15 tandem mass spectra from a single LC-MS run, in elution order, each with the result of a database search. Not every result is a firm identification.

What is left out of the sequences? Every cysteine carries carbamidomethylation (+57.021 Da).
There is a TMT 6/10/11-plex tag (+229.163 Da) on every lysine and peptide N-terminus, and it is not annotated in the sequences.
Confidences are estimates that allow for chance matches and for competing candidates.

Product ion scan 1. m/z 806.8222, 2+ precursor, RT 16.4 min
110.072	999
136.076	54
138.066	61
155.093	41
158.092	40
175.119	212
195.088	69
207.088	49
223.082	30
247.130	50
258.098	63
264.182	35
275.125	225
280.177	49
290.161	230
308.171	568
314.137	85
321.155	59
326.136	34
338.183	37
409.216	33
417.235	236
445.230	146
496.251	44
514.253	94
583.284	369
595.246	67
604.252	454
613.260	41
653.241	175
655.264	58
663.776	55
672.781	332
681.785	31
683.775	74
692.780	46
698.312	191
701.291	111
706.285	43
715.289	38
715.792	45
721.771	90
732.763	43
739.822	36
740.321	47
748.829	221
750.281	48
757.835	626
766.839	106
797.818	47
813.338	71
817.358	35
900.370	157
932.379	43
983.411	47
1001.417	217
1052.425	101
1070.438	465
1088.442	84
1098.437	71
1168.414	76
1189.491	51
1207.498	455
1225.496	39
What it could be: no reliable match
Measured neutral mass: 1611.630 Da

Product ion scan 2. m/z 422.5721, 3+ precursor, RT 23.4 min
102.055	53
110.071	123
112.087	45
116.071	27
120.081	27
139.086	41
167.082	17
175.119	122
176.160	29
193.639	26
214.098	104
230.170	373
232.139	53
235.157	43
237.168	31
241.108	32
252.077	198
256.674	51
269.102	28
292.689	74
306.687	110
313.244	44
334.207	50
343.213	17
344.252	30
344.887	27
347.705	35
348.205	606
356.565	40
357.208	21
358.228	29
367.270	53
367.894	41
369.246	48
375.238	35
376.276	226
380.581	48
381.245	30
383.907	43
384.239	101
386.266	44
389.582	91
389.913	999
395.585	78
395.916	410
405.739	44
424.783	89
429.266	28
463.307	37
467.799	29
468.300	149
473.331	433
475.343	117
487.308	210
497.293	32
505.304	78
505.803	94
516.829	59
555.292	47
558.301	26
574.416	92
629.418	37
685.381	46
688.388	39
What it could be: no peptide assigned
Measured neutral mass: 1264.694 Da

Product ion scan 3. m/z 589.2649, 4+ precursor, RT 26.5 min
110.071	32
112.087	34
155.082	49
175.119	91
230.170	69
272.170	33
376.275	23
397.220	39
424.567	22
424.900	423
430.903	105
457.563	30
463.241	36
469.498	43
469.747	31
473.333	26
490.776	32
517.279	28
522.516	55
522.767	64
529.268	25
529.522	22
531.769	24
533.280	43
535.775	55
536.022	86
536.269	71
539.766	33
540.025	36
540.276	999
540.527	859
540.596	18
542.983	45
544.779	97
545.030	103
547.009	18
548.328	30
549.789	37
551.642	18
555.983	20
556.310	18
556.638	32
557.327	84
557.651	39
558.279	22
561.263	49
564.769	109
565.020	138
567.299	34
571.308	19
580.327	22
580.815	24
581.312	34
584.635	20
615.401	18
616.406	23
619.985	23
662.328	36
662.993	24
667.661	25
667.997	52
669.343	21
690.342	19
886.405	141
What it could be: no reliable match
Measured neutral mass: 2353.030 Da

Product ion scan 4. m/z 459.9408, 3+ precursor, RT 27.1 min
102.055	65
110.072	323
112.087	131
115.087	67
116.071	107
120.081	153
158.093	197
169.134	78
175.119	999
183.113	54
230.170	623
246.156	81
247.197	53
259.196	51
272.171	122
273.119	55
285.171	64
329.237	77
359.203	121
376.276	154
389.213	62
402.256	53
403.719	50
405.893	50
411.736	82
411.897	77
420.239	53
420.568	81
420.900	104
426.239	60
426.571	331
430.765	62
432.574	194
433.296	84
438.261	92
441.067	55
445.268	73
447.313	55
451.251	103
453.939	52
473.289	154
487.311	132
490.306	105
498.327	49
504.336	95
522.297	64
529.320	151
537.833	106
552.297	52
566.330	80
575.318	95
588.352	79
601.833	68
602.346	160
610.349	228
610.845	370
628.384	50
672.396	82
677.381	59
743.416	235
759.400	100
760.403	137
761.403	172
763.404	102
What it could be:
#1 SKEGLTER (prob. 0.50)
Measured neutral mass: 1376.801 Da
Fragment matches: 102.055 Imm-E | 112.087 Imm-R-NH3 | 158.093 y1-NH3 | 175.119 y1 | 230.170 cleaved tag | 402.256 b3++ | 430.765 b4++ | 453.939 precursor-H2O+++ | 487.311 b5++ | 522.297 y7-H2O++ | 529.320 b6-NH3++ | 537.833 b6++ | 575.318 y5 | 602.346 b7++

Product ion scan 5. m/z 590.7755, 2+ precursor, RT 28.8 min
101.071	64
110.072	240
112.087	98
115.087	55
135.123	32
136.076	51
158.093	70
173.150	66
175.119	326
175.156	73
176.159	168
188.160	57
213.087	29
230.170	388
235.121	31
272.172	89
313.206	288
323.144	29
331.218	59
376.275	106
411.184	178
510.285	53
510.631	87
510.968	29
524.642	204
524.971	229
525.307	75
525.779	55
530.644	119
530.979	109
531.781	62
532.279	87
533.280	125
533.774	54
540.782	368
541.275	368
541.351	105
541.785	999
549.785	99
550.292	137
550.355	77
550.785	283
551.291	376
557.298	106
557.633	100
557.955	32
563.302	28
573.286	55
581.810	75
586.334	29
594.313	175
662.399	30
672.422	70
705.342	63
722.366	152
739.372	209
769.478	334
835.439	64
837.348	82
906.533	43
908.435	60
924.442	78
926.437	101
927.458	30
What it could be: no peptide assigned
Measured neutral mass: 1179.536 Da

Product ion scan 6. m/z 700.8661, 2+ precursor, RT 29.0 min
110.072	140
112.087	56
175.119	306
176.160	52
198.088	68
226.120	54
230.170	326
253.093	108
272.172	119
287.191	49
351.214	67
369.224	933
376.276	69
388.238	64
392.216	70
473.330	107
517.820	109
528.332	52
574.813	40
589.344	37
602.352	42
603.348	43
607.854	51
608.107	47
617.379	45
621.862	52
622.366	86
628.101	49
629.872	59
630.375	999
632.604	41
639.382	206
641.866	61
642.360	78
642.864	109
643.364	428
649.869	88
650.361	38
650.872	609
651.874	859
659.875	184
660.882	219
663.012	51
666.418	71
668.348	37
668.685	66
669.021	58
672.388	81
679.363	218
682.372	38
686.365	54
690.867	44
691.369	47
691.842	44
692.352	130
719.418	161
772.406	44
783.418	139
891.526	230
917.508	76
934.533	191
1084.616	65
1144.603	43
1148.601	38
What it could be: no confident match
Measured neutral mass: 1399.718 Da

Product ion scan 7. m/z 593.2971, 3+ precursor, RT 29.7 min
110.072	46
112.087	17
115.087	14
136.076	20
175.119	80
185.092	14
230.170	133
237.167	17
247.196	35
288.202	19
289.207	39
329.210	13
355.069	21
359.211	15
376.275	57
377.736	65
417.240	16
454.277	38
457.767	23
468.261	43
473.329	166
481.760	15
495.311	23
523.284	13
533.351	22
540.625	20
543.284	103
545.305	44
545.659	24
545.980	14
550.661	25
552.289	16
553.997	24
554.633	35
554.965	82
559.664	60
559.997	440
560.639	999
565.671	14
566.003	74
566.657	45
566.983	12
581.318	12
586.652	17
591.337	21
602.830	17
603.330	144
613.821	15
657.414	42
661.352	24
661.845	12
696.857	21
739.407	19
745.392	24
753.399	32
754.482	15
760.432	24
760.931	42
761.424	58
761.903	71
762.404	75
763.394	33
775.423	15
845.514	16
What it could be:
#1 ELGSESTRHPS(ph)LR (prob. 0.75)
Measured neutral mass: 1776.869 Da
Fragment matches: 110.072 Imm-H | 112.087 Imm-R-NH3 | 175.119 y1 | 230.170 cleaved tag | 288.202 y2 | 359.211 b1 | 454.277 y4-H3PO4 | 468.261 y8-H3PO4++ | 560.639 precursor-H3PO4+++ | 591.337 y5-H3PO4 | 613.821 b9++ | 661.352 y12-H3PO4++ | 696.857 b11-H3PO4++ | 745.392 b5 | 753.399 b12-H3PO4++

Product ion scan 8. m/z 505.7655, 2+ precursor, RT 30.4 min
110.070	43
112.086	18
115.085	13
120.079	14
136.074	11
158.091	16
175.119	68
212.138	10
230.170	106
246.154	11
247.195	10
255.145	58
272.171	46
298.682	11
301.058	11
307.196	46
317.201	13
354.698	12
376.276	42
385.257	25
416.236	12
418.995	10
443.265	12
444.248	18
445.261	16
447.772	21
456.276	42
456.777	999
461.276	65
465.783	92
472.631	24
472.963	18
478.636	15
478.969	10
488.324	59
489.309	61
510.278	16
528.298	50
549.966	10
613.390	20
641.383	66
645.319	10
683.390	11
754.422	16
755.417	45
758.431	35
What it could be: unassigned
Measured neutral mass: 1009.516 Da

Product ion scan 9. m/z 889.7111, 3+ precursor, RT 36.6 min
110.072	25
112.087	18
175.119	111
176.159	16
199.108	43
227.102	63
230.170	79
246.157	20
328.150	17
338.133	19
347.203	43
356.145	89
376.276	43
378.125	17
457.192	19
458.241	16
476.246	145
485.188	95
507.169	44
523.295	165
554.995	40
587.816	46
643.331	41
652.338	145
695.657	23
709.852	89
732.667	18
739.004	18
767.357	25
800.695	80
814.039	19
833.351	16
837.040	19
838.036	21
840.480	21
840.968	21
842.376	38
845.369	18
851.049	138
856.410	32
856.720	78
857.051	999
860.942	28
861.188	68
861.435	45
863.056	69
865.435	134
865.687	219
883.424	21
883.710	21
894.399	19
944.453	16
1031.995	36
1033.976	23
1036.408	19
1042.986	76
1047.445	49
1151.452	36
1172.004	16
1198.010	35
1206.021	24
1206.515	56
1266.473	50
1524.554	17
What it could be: unidentified
Measured neutral mass: 2666.111 Da

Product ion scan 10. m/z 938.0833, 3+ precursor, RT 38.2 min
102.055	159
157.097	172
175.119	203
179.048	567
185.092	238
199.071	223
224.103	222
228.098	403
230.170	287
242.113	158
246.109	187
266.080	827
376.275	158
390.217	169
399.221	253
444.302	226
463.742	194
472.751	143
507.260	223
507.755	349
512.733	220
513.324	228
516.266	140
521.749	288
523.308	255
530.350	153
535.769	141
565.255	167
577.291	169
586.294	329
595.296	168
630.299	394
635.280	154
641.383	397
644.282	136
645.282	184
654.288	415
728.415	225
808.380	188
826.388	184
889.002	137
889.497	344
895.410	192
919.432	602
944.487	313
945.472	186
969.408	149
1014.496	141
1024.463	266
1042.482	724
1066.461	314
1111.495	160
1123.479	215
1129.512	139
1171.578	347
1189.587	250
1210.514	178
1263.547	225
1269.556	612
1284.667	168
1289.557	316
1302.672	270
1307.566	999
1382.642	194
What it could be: unassigned
Measured neutral mass: 2811.228 Da

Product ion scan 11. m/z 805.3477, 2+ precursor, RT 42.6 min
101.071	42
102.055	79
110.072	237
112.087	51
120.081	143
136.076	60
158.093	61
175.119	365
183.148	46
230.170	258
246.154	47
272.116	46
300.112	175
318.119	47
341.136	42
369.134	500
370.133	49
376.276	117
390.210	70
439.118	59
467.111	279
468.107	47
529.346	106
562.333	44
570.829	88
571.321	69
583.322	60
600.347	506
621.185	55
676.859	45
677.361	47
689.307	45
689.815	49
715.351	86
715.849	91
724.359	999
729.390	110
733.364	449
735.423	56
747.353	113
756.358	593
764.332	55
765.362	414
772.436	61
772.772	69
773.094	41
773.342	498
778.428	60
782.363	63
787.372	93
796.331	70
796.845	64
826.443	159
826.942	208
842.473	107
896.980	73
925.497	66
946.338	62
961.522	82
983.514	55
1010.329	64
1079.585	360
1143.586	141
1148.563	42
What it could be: unknown
Measured neutral mass: 1608.681 Da

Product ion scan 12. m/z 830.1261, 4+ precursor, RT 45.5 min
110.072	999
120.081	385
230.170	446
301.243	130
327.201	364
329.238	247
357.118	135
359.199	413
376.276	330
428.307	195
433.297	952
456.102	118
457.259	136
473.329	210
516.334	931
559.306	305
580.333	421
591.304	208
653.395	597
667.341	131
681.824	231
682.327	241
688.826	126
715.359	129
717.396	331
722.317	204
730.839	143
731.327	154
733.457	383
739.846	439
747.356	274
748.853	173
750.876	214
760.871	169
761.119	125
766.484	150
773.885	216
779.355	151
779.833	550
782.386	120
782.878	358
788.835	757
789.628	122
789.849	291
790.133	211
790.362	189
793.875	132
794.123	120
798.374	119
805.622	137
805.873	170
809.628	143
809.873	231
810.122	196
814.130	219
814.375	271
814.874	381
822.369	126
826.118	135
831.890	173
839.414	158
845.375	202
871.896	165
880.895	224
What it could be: no reliable match
Measured neutral mass: 3316.475 Da

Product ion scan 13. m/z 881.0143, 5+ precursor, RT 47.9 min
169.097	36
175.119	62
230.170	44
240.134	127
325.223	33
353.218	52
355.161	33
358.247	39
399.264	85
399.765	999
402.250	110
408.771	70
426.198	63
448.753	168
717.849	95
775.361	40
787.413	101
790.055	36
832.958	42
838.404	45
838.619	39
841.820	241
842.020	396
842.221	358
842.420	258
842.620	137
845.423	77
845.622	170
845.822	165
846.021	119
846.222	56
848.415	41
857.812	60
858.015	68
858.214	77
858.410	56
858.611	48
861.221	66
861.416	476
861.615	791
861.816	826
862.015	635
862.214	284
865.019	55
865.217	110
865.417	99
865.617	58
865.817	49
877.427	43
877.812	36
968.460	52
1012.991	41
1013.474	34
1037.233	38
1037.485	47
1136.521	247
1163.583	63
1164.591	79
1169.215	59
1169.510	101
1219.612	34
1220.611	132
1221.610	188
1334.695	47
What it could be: no reliable match
Measured neutral mass: 4400.035 Da

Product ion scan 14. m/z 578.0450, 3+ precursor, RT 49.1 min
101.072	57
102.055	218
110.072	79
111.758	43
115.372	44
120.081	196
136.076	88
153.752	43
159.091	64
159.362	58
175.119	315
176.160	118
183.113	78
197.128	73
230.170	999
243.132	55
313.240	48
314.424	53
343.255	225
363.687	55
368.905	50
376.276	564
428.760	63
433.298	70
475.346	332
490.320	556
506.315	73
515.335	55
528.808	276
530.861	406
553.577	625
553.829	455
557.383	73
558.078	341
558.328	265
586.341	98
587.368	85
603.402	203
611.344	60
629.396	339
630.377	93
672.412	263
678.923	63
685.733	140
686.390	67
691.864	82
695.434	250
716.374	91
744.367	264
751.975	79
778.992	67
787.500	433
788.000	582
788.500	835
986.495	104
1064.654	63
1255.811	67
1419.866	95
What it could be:
#1 LTLDKLDVK (prob. 0.80)
Measured neutral mass: 1731.113 Da
Fragment matches: 230.170 cleaved tag | 343.255 b1 | 376.276 y1 | 475.346 y2 | 515.335 b5++ | 530.861 y5++ | 557.383 b3 | 629.396 b7++ | 672.412 b4 | 678.923 b8++ | 695.434 y8++

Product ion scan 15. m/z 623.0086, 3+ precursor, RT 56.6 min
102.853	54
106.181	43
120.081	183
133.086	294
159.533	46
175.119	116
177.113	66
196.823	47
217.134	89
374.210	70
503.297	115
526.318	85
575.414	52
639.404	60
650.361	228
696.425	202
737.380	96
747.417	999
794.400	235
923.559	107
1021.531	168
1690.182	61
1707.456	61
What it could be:
#1 VS(ph)QLGLNVPFSLQR (prob. 0.98)
Error: +3.9 ppm | Cleavages seen: 7 of 13 | Organism: Mus musculus | Measured neutral mass: 1866.004 Da
Fragment matches: 120.081 Imm-F | 175.119 y1 | 374.210 y6++ | 503.297 y4 | 526.318 b3-H3PO4 | 639.404 b4-H3PO4 | 650.361 y5 | 696.425 b5-H3PO4 | 737.380 b4 | 747.417 y6 | 794.400 b5 | 923.559 b7-H3PO4 | 1021.531 b7

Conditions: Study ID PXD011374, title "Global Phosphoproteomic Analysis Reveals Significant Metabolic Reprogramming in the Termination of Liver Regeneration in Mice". Species sampled: Mus musculus. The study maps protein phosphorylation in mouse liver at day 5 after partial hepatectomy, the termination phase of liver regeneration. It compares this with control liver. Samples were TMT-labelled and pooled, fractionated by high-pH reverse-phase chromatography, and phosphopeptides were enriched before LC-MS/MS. Recorded for this sample: material: liver; extract: phosphopeptides (IMAC enrichment). The digestion used trypsin. Acquisition: HCD on Q Exactive Plus.